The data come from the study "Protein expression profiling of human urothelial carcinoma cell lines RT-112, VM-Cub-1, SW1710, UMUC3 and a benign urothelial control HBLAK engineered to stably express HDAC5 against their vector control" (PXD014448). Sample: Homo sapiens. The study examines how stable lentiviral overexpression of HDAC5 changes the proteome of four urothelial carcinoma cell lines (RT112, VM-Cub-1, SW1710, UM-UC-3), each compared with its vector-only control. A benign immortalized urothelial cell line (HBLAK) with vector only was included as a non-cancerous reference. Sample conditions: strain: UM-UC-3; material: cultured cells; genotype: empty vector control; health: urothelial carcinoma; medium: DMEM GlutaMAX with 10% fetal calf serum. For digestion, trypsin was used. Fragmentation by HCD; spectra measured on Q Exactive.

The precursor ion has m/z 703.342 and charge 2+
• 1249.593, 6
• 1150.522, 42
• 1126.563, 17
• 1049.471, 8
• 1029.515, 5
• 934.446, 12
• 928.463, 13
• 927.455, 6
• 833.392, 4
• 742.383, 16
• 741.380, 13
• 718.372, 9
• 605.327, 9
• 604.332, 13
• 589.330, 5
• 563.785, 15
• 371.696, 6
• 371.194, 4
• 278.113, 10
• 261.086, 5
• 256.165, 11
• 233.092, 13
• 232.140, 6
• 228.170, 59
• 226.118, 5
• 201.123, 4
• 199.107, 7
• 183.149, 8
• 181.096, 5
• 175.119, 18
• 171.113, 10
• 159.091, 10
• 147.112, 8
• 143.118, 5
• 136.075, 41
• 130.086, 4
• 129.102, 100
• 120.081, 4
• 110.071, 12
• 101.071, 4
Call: [Carbamidomethyl]-VVTDTDETELAR - 0.80
Measured neutral mass: 1404.669 Da
Peak identities: 129.102 = a1+, 175.119 = y1+, 201.123 = internal VT, 228.170 = a2+, 256.165 = b2+, 589.330 = y5+, 718.372 = y6+, 833.392 = y7+, 934.446 = y8+, 1049.471 = y9+, 1150.522 = y10+, 1249.593 = y11+